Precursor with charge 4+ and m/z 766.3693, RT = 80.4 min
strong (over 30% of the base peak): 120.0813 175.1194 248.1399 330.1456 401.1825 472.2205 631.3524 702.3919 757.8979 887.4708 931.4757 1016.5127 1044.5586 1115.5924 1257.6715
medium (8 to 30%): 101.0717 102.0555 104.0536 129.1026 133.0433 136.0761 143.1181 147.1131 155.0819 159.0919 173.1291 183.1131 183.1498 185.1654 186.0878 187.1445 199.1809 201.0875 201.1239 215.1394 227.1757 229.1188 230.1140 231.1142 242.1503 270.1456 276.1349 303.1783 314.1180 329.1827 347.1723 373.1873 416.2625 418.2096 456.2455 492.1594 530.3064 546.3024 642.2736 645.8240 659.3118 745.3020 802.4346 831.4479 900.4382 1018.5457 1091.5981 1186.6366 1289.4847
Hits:
  EAMC[Carbamidomethyl]PGVSGEDSSLLLATQVEGQATNLQR via the M+1 peak 90%
Molecular formula: C125H209N37O48S2
Share of listed intensity explained: 34%
Peak labels:
- 101.07: imm(Q)
- 102.06: a(1)
- 104.05: imm(M)
- 133.04: imm(C(cam))
- 175.12: y(1)
- 201.09: b(2)
- 303.18: y(2)
- 314.12: b(3)-H2O
- 329.18: int TQV
- 416.26: y(3)
- 492.16: b(4)
- 530.31: y(4)
- 631.35: y(5)
- 702.39: y(6)
- 745.30: b(7)
- 887.47: y(8)
- 1016.51: y(9)
- 1115.59: y(10)
- 1289.48: b(13)-H2O
Likely interfering peptide: QFAAALEDLNEAIK (2+, m/z 766.90): y(1) 147.11, b(2) 276.13, b(3) 347.17, b(4) 418.21, y(7) 802.43, y(8) 931.48, y(9) 1044.56, y(11) 1186.64, y(12) 1257.67

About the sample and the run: The sample comes from Homo sapiens. Experimental condition: material: kidney tissue; method: LC-MS/MS, Q Exactive HF. Digest: trypsin. Peptide fragmentation: HCD.